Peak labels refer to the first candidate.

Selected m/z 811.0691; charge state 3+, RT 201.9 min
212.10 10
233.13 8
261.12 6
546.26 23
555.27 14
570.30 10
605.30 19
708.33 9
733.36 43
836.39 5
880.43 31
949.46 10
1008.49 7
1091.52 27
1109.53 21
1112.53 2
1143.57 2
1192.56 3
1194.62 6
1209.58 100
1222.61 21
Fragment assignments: 1209.58: y10, 733.36: b6, 880.43: b7, 1091.52: b9-H2O, 546.26: b9-H2O++, 1222.61: b10, 1109.53: b9, 605.30: y10++, 555.27: b9++, 570.30: b5, 949.46: y8, 708.33: y6, 233.13: internal PY-CO, 1008.49: b8, 1194.62: a10, 261.12: internal PY, 836.39: y7, 1192.56: y10-NH3, 1112.53: y9
Candidates, best first:
1. RLDANYFQTLPYLQNFNEGK (confidence 0.99)
PTMs: none; Molecular formula: C111H163N29O33; Bonds covered: 10 of 19; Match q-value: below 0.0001; Species: Pseudomonas putida; Precursor neutral mass: 2430.185 Da; Residues the ladder does not order: R1-N5, N15-K20

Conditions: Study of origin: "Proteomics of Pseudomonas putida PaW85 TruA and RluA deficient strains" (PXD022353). The origin of the sample is Pseudomonas putida KT2440. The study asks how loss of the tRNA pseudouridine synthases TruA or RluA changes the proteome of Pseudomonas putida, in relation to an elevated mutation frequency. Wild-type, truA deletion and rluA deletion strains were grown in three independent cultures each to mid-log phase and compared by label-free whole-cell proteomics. Recorded for this sample: strain: PaW85 (KT2440 isogenic); material: whole cells; genotype: rluA deletion; medium: M9 glucose + casamino acids; time: mid-log phase. The protein sample was treated with trypsin for digestion. Spectra were acquired on LTQ Orbitrap XL.